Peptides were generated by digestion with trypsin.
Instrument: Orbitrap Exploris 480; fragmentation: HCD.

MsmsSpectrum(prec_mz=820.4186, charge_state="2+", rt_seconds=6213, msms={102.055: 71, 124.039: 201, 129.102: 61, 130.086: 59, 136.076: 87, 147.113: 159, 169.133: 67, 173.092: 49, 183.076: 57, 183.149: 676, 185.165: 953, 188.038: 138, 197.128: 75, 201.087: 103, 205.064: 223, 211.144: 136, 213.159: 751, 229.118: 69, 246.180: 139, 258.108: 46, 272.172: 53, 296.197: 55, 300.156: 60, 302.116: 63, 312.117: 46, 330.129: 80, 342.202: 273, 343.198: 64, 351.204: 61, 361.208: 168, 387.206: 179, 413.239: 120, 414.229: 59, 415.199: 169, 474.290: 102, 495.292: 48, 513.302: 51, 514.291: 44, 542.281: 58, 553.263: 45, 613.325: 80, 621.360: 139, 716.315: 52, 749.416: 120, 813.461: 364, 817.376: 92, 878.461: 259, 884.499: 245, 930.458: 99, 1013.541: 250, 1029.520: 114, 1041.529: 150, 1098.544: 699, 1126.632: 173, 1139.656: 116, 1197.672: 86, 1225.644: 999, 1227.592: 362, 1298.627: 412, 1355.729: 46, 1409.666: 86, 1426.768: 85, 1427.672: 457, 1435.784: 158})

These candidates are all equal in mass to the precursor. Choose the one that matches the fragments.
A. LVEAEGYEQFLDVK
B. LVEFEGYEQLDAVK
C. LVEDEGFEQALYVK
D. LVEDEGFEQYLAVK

A, which is LVEAEGYEQFLDVK.

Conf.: secure, 99%
Assigned peaks:
mz,ion
147.11,y1
246.18,y2
361.21,y3
474.29,y4
621.36,y5
749.42,y6
878.46,y7
1041.53,y8
1098.54,y9
1227.59,y10
1298.63,y11
1427.67,y12
213.16,b2
342.20,b3
413.24,b4
542.28,b5
129.10,y1-H2O
130.09,y1-NH3
343.20,y3-H2O
1409.67,y12-H2O
185.17,a2
173.09,internal EA-CO
183.08,internal EA-H2O
201.09,internal EA
229.12,internal VE
258.11,internal EQ
300.16,internal VEA
312.12,internal EAE-H2O
330.13,internal EAE
102.06,imm E
136.08,imm Y
Likely also present: GM[+15.9949]PIPVVITYYQDK [z=2] - b2 205.06, b3 302.12, b4 415.20, y4 553.26, y6 817.38, y7 930.46, y8 1029.52, y10 1225.64, y12 1435.78